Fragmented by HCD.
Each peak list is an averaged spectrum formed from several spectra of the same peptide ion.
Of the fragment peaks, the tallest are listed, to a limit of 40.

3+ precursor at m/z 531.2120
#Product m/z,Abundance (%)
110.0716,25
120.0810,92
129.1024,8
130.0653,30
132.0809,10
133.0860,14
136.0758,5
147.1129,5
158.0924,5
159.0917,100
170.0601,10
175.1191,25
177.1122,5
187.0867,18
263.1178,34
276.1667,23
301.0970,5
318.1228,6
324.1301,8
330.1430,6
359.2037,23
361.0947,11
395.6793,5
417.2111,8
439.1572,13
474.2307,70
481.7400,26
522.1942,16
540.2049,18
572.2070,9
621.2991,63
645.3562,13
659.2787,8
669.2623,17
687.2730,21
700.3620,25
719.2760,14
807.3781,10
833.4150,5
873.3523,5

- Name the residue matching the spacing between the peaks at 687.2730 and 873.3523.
  The gap comes to 186.0793. The residue that fits is tryptophan (W), residue mass 186.0793.

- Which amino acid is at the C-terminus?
  Arginine, i.e. R.

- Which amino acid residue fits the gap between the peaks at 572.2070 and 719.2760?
  Between the peaks lies a gap of 147.0690, matching phenylalanine (F), for which the residue mass is 147.0684.

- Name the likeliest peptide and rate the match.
  ADHDTFWFDT(+79.97)TR (confidence 90%); alternatively ADHDTFWFDTT(+79.97)R (confidence 10%)
Positional isomers that this scan does not fully resolve.

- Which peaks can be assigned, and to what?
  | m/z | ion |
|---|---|
| 110.0716 | H immonium |
| 120.0810 | F immonium |
| 158.0924 | y1-NH3 |
| 159.0917 | W immonium |
| 175.1191 | y1 |
| 276.1667 | y2 |
| 324.1301 | b3 |
| 359.2037 | y3-H3PO4 |
| 439.1572 | b4 |
| 474.2307 | y4-H3PO4 |
| 522.1942 | b5-H2O |
| 540.2049 | b5 |
| 572.2070 | y4 |
| 621.2991 | y5-H3PO4 |
| 659.2787 | a6 |
| 669.2623 | b6-H2O |
| 687.2730 | b6 |
| 719.2760 | y5 |
| 807.3781 | y6-H3PO4 |
| 873.3523 | b7 |